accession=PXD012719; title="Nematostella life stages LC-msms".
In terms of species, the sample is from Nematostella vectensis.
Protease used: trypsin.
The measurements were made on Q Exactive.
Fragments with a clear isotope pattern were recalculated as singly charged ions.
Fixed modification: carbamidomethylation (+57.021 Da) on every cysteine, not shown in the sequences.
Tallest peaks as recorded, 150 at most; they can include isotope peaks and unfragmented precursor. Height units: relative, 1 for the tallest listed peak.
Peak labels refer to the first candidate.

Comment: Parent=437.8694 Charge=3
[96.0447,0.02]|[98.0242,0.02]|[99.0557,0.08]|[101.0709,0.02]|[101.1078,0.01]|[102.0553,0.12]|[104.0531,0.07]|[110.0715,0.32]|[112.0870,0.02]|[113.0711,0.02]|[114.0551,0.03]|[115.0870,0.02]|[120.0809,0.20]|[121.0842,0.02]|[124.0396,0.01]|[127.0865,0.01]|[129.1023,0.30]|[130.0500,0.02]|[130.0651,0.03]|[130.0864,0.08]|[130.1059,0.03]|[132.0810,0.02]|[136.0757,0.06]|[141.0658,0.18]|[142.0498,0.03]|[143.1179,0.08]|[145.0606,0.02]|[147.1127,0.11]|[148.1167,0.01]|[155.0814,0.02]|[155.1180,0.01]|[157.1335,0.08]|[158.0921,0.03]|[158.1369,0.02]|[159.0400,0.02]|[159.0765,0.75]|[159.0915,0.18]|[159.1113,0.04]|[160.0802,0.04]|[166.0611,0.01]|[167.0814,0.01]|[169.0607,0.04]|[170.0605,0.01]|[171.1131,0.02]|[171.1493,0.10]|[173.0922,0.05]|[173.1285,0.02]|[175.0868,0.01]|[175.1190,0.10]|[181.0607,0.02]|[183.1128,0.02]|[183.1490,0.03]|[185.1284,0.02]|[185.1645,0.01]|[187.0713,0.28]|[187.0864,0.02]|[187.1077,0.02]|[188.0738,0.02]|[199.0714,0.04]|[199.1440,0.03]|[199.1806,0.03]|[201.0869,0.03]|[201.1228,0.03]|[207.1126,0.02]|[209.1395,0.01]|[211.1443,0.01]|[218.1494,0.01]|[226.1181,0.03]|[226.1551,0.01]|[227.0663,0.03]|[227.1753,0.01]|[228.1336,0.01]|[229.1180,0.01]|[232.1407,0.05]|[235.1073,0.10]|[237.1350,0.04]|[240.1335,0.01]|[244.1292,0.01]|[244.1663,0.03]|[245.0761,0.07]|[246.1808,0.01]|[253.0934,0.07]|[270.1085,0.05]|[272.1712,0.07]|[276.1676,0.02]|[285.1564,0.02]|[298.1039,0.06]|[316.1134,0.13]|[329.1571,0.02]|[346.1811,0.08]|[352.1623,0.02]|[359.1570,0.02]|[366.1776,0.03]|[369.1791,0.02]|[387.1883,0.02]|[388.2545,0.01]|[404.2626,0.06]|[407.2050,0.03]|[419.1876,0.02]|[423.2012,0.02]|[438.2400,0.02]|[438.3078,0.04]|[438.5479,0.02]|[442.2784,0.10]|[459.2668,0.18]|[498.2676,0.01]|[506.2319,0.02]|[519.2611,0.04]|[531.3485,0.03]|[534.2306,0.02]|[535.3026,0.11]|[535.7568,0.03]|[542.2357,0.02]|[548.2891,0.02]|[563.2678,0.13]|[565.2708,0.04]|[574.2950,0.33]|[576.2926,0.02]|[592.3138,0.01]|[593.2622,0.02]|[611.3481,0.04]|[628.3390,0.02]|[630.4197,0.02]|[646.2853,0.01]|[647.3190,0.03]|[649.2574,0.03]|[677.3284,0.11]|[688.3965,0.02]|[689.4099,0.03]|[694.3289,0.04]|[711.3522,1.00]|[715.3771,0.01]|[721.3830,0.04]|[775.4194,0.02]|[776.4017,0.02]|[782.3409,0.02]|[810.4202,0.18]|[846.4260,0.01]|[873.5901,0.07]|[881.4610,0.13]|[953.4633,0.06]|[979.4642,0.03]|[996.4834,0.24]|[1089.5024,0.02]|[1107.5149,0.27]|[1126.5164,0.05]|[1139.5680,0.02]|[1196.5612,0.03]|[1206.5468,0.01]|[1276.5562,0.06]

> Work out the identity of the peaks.
175.1190 is y1, 232.1407 is y2, 346.1811 is y3, 459.2668 is y4, 574.2950 is y5, 711.3522 is y6, 810.4202 is y7, 881.4610 is y8, 996.4834 is y9, 563.2678 is y10 2+, 1196.5612 is y11, 187.0713 is b2, 316.1134 is b3, 158.0921 is y1-NH3, 329.1571 is y3-NH3, 694.3289 is y6-NH3, 979.4642 is y9-NH3, 1107.5149 is y10-H2O, 169.0607 is b2-H2O, 298.1039 is b3-H2O, 159.0765 is a2, 143.1179 is AV-CO internal, 171.1131 is AV internal, 173.0922 is AE-CO internal, 201.0869 is AE internal, 201.1228 is DL-CO internal, 209.1395 is VH-CO internal, 227.0663 is ED-H2O internal, 228.1336 is LN internal, 229.1180 is DL internal, 237.1350 is VH internal, 245.0761 is ED internal, 253.0934 is HD internal, 285.1564 is LNG internal, 352.1623 is VHD internal, 366.1776 is HDL internal, 423.2012 is DAVH internal, 102.0553 is imm(E), 110.0715 is imm(H), 112.0870 is imm(R-NH3), 160.0802 is a2 M+1, 188.0738 is b2 M+1

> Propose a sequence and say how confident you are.
DAEDAVHDLNGR (99%)